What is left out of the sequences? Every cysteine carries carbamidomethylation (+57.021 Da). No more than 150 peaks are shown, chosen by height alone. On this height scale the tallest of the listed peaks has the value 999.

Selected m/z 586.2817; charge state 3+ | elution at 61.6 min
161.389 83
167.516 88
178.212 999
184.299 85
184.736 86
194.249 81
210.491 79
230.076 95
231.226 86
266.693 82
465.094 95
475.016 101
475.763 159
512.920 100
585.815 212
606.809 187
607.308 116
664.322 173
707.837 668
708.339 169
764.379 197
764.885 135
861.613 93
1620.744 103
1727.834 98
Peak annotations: 475.763 y7^2 | 606.809 y9^2 | 664.322 y10^2 | 707.837 y11^2 | 764.379 y12^2 | 230.076 b2 | 607.308 y9^2 isotope | 708.339 y11^2 isotope | 764.885 y12^2 isotope
Suggested sequence: DNISDFDDFFRPIR (confidence 0.90)
PTMs: none
Formula: C79H113N21O25
Calculated mass: 1755.8216 Da
Mass error: +0.9 ppm
Intensity explained: 43%
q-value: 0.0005
Source protein: MmpL4 protein (MSMEG_0225, A0QP02)
Position in protein: 569-582
Organism: Mycolicibacterium smegmatis
Neutral mass: 1755.823 Da

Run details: Source species: Mycolicibacterium smegmatis. Recorded for this sample: material: cells; genotype: CarD-FLAG; treatment: anhydrotetracycline induction; dose: 1 ng/mL anhydrotetracycline; time: stationary phase (24 h); medium: Middlebrook 7H9 with 0.2% glycerol and 0.05% Tween 80; extract: anti-FLAG immunoprecipitation eluate. Proteins were proteolysed with trypsin. Measured on Orbitrap Fusion Lumos (HCD).